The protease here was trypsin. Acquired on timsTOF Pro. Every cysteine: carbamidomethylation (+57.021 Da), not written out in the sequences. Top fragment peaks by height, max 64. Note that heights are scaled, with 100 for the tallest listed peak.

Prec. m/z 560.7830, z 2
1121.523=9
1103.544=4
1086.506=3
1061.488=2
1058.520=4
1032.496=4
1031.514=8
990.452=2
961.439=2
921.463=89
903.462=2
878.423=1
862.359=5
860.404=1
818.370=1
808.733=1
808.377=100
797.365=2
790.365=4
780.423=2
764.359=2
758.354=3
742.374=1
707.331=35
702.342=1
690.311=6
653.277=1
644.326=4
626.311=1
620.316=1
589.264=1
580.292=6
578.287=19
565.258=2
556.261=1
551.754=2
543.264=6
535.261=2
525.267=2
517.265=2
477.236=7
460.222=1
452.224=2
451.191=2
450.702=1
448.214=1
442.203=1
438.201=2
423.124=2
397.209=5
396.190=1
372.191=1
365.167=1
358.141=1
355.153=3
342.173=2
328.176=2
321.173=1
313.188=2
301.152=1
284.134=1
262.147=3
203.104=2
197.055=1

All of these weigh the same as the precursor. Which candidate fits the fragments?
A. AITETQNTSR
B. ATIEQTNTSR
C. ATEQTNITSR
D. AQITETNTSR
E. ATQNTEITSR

Which one? D, AQITETNTSR. The b and y ion matches total 5 for A, 6 for B, 3 for C, 10 for D and 4 for E.

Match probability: 99%
Identified fragments:
262.147  y2
477.236  y4
578.287  y5
707.331  y6
808.377  y7
921.463  y8
525.267  y9 2+
313.188  b3
644.326  b6
758.354  b7
460.222  y4-NH3
690.311  y6-NH3
790.365  y7-H2O
903.462  y8-H2O
452.224  y8-H2O 2+
1031.514  y9-H2O
1032.496  y9-NH3
397.209  b4-NH3
626.311  b6-H2O